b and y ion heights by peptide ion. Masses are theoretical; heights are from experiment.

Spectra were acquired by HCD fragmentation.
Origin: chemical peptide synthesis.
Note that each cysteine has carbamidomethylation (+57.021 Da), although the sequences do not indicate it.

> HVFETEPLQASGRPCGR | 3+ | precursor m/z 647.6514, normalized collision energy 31
175.119|275 <y1+>, 232.140|6 <y2+>, 237.135|495 <b2+>, 257.126|12 <b4++>, 351.677|9 <y6++>, 384.203|39 <b3+>, 395.193|7 <y7++>, 420.698|5 <b7++>, 430.711|5 <y8++>, 489.224|63 <y4+>,
494.741|26 <y9++>, 513.246|33 <b4+>, 576.788|16 <b10++>, 599.809|153 <y11++>, 614.293|8 <b5+>, 648.815|98 <b12++>, 664.330|49 <y12++>, 702.346|14 <y6+>, 714.854|86 <y13++>, 743.336|21 <b6+>,
779.376|89 <y14++>, 852.910|1000 <y15++>, 860.416|10 <y8+>, 902.444|202 <y16++>, 953.473|26 <b8+>

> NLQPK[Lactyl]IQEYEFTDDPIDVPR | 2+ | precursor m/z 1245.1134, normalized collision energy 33
175.119|123 <y1+>, 228.134|178 <b2+>, 272.172|232 <y2+>, 356.193|244 <b3+>, 371.240|472 <y3+>, 486.267|71 <y4+>, 653.362|39 <b5+>, 696.404|1000 <y6+>, 811.431|195 <y7+>, 1027.505|98 <y9+>,
1067.521|48 <y17++>, 1174.574|139 <y10+>, 1303.616|172 <y11+>, 1466.680|197 <y12+>, 1595.722|98 <y13+>, 1723.781|127 <y14+>, 1836.865|92 <y15+>

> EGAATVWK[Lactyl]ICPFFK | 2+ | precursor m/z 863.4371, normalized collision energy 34
147.113|277 <y1+>, 187.071|578 <b2+>, 258.108|205 <b3+>, 294.181|92 <y2+>, 329.146|128 <b4+>, 430.193|1000 <b5+>, 529.262|788 <b6+>, 538.302|61 <y4+>

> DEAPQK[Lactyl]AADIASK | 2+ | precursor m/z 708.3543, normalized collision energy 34
147.113|121 <y1+>, 234.145|219 <y2+>, 245.077|726 <b2+>, 305.182|233 <y3+>, 316.114|94 <b3+>, 418.266|166 <y4+>, 502.275|32 <y9++>, 533.293|132 <y5+>, 550.801|1000 <y10++>, 586.320|119 <y11++>,
604.330|167 <y6+>, 675.367|338 <y7+>, 875.483|314 <y8+>, 1003.542|89 <y9+>, 1100.595|507 <y10+>, 1171.632|76 <y11+>

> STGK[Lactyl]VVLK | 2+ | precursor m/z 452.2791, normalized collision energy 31
147.113|604 <y1+>, 189.087|431 <b2+>, 260.197|264 <y2+>, 273.150|39 <b5++>, 329.729|8 <y5++>, 359.265|160 <y3+>, 408.763|270 <y7++>, 446.225|23 <b4+>, 458.334|105 <y4+>, 545.293|60 <b5+>,
644.361|41 <b6+>, 658.450|105 <y5+>, 715.471|1000 <y6+>, 757.445|28 <b7+>, 816.519|77 <y7+>

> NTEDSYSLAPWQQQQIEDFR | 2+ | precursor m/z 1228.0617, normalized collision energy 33
175.119|107 <y1+>, 216.098|80 <b2+>, 322.187|414 <y2+>, 437.214|54 <y3+>, 679.341|47 <y5+>, 1063.517|71 <y8+>, 1191.575|107 <y9+>, 1377.655|80 <y10+>, 1474.707|1000 <y11+>, 1545.745|351 <y12+>,
1658.828|72 <y13+>, 1745.861|122 <y14+>

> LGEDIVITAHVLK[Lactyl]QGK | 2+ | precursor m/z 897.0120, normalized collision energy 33
147.113|162 <y1+>, 171.113|133 <b2+>, 204.134|203 <y2+>, 300.155|159 <b3+>, 332.193|174 <y3+>, 415.182|908 <b4+>, 528.266|297 <b5+>, 532.309|268 <y4+>, 583.848|99 <y10++>, 627.335|226 <b6+>,
633.382|176 <y11++>, 645.393|356 <y5+>, 689.924|46 <y12++>, 740.419|50 <b7+>, 744.461|276 <y6+>, 747.438|69 <y13++>, 840.470|88 <y15++>, 881.520|498 <y7+>, 952.557|363 <y8+>, 1049.563|104 <b10+>,
1053.605|1000 <y9+>, 1148.631|160 <b11+>, 1166.689|961 <y10+>, 1261.715|125 <b12+>, 1265.758|834 <y11+>, 1378.842|103 <y12+>, 1461.831|109 <b13+>, 1493.869|73 <y13+>, 1589.890|50 <b14+>

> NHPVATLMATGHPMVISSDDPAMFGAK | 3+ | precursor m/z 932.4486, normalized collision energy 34
147.113|178 <y1+>, 218.150|68 <y2+>, 252.109|1000 <b2+>, 275.171|171 <y3+>, 349.162|40 <b3+>, 422.240|278 <y4+>, 448.230|42 <b4+>, 519.267|39 <b5+>, 553.280|139 <y5+>, 620.315|30 <b6+>,
721.370|541 <y7+>, 733.399|65 <b7+>, 783.371|34 <y15++>, 836.397|65 <y8+>, 864.440|48 <b8+>, 1125.488|115 <y11+>, 1238.572|81 <y12+>, 1272.618|67 <y25++>, 1337.641|60 <y13+>, 1565.734|146 <y15+>

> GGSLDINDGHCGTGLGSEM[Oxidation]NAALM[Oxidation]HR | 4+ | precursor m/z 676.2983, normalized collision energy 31
115.050|256 <b2+>, 156.593|105 <y2++>, 175.119|1000 <y1+>, 202.082|834 <b3+>, 230.110|155 <y3++>, 286.652|122 <y4++>, 315.166|186 <b4+>, 322.171|206 <y5++>, 357.689|103 <y6++>, 414.711|47 <y7++>,
430.193|135 <b5+>, 459.213|390 <y3+>, 488.229|201 <y8++>, 507.238|39 <y14+++>, 543.277|24 <b6+>, 552.750|39 <y9++>, 563.733|126 <b11++>, 572.297|707 <y4+>, 596.266|49 <y10++>, 624.777|403 <y11++>,
643.334|833 <y5+>, 644.282|215 <y18+++>, 671.278|76 <b14++>, 681.319|63 <y12++>, 709.829|149 <y13++>, 714.372|398 <y6+>, 727.820|52 <b15++>, 758.333|58 <y21+++>, 760.353|76 <y14++>, 788.864|128 <y15++>,
828.414|572 <y7+>, 829.369|62 <b9+>, 882.388|62 <y25+++>, 965.919|62 <y18++>, 966.428|77 <b10+>, 975.450|174 <y8+>, 1248.546|54 <y11+>, 1361.630|22 <y12+>, 1511.654|10 <b16+>

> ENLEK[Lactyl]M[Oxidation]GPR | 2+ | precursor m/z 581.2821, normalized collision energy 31
175.119|448 <y1+>, 244.093|826 <b2+>, 272.172|413 <y2+>, 329.193|1000 <y3+>, 338.676|130 <y5++>, 357.177|68 <b3+>, 403.197|75 <y6++>, 459.739|88 <y7++>, 476.229|619 <y4+>, 494.226|31 <b8++>,
516.761|52 <y8++>, 676.345|881 <y5+>, 686.336|14 <b5+>, 805.387|723 <y6+>, 918.471|462 <y7+>